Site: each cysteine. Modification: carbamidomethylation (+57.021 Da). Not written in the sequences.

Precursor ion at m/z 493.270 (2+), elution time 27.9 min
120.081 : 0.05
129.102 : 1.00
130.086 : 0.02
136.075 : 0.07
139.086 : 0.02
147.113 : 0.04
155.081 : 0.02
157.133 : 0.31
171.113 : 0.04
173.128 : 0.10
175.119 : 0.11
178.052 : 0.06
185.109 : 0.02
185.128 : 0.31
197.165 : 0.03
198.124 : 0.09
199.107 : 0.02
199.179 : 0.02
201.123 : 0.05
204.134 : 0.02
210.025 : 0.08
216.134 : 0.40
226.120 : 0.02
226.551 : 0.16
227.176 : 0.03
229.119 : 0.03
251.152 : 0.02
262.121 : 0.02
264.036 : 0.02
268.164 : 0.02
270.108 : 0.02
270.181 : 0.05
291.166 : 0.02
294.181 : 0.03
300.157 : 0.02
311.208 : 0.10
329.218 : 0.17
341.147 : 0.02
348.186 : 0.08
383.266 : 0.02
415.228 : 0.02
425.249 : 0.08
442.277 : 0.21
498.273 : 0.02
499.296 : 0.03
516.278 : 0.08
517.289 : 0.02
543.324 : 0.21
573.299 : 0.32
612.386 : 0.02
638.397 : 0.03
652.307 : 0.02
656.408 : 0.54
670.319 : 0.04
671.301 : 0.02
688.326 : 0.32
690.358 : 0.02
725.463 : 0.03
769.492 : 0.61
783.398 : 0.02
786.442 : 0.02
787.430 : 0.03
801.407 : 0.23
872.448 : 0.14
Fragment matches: 129.102: y1-H2O, 130.086: y1-NH3, 147.113: y1, 157.133: a2, 185.128: b2, 204.134: y2, 226.120: GPA internal, 270.108: DGP internal, 291.166: y3, 300.157: AID internal, 341.147: DGPA internal, 348.186: y4, 516.278: y6, 573.299: y7, 670.319: y8-H2O, 671.301: y8-NH3, 688.326: y8, 783.398: y9-H2O, 801.407: y9, 872.448: y10
Possible peptides:
* IAIDGPAGSGK (prob. 99%)
Intensity explained: 45%
Bond coverage: 9 of 10
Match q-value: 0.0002
Protein: Cytidylate kinase (cmk, H9UEJ2)
Protein's organism: Fervidobacterium pennivorans
Observed mass: 984.525 Da
Order not fixed by the main ion series: P6-A7

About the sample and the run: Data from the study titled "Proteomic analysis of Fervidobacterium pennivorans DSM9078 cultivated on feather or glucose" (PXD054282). This one is from Fervidobacterium pennivorans DSM 9078. Digested with trypsin. Instrument used: Orbitrap Exploris 480.